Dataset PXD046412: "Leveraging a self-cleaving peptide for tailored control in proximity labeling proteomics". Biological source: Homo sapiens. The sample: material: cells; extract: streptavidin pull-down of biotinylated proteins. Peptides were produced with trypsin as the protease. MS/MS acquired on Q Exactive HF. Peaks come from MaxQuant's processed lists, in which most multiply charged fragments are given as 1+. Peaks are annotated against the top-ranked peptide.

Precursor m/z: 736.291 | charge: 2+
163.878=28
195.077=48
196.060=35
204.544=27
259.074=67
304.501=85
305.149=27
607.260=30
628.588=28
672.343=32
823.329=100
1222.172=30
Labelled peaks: 607.26: y5, 823.33: y7, 259.07: b2-H2O
ID: EM(+15.99)GSEVSEDSEEK - 0.60
Observed mass: 1470.567 Da